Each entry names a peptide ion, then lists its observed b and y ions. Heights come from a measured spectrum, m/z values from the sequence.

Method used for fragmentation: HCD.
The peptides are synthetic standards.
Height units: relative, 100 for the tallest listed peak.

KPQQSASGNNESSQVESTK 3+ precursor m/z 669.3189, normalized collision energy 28
147.113/4 [y_1]
248.160/6 [y_2]
335.193/24 [y_3]
346.185/4 [y_6^2+]
389.701/5 [y_7^2+]
433.217/3 [y_8^2+]
449.723/5 [b_9^2+]
464.235/24 [y_4]
497.738/4 [y_9^2+]
506.744/21 [b_10^2+]
554.759/5 [y_10^2+]
563.304/23 [y_5]
569.304/4 [b_5]
571.265/37 [b_11^2+]
614.781/9 [b_12^2+]
640.341/7 [b_6]
658.297/13 [b_13^2+]
691.362/17 [y_6]
722.327/5 [b_14^2+]
727.373/6 [b_7]
778.394/42 [y_7]
784.395/7 [b_8]
865.426/100 [y_8]
898.438/17 [b_9]
994.469/19 [y_9]
1012.481/9 [b_10]
1108.512/7 [y_10]
1141.523/5 [b_11]

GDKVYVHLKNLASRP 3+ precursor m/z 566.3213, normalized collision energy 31
116.071/20 [y_1]
359.204/11 [y_3]
393.235/12 [y_7^2+]
400.208/48 [b_7^2+]
400.219/48 [b_4]
430.241/16 [y_4]
518.307/27 [y_9^2+]
520.798/16 [b_9^2+]
543.325/21 [y_5]
567.841/21 [y_10^2+]
649.372/100 [y_11^2+]
657.368/67 [y_6]
698.907/57 [y_12^2+]
785.463/41 [y_7]
898.547/17 [y_8]
912.494/13 [b_8]
1035.606/13 [y_9]

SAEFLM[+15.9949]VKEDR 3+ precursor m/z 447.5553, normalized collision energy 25
159.076/33 [b_2]
175.119/5 [y_1]
274.145/1 [y_4^2+]
288.119/5 [b_3]
290.146/6 [y_2]
323.680/2 [y_5^2+]
397.197/11 [y_6^2+]
419.188/4 [y_3]
435.187/1 [b_4]
453.739/23 [y_7^2+]
527.273/50 [y_8^2+]
547.283/6 [y_4]
591.795/100 [y_9^2+]
627.313/16 [y_10^2+]
646.352/7 [y_5]
793.387/5 [y_6]
794.375/2 [b_7]
906.471/2 [y_7]
1053.540/1 [y_8]

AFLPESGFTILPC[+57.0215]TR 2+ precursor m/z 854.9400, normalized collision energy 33
175.119/8 [y_1]
219.113/65 [b_2]
276.167/4 [y_2]
332.197/9 [b_3]
429.250/1 [b_4]
436.197/3 [y_3]
533.250/100 [y_4]
645.324/2 [b_6]
646.334/51 [y_5]
689.345/53 [y_12^2+]
702.346/2 [b_7]
745.887/11 [y_13^2+]
759.418/29 [y_6]
849.414/1 [b_8]
860.466/46 [y_7]
950.462/2 [b_9]
1007.534/17 [y_8]
1063.546/1 [b_10]
1064.556/34 [y_9]
1151.588/59 [y_10]
1280.630/18 [y_11]
1377.683/91 [y_12]
1490.767/3 [y_13]

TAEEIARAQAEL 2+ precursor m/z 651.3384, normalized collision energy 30
132.102/20 [y_1]
173.092/100 [b_2]
261.145/10 [y_2]
302.135/38 [b_3]
332.182/12 [y_3]
386.203/2 [b_7^2+]
421.722/3 [b_8^2+]
431.177/46 [b_4]
436.253/1 [y_8^2+]
460.240/3 [y_4]
485.751/18 [b_9^2+]
521.270/16 [b_10^2+]
531.277/2 [y_5]
544.261/9 [b_5]
565.296/1 [y_10^2+]
585.791/10 [b_11^2+]
615.298/3 [b_6]
687.378/25 [y_6]
758.416/74 [y_7]
771.400/16 [b_7]
842.437/16 [b_8]
871.500/46 [y_8]
970.495/38 [b_9]
1000.542/43 [y_9]
1041.532/37 [b_10]
1129.585/44 [y_10]
1170.575/16 [b_11]
1200.622/3 [y_11]

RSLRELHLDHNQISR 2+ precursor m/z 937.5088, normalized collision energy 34
175.119/16 [y_1]
262.151/4 [y_2]
375.235/3 [y_3]
503.294/4 [y_4]
503.301/4 [b_8^2+]
513.326/11 [b_4]
750.395/8 [b_12^2+]
754.395/100 [y_6]
815.942/9 [y_13^2+]
850.453/15 [b_14^2+]
859.458/48 [y_14^2+]
1005.595/6 [b_8]
1119.565/7 [y_9]
1120.622/34 [b_9]
1232.649/7 [y_10]
1361.692/6 [y_11]

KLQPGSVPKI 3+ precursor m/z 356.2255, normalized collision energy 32
132.102/24 [y_1]
179.128/5 [y_3^2+]
242.186/20 [b_2]
260.197/39 [y_2]
355.713/6 [b_7^2+]
357.250/100 [y_3]
370.245/68 [b_3]
524.319/9 [b_5]
600.372/7 [y_6]
611.351/16 [b_6]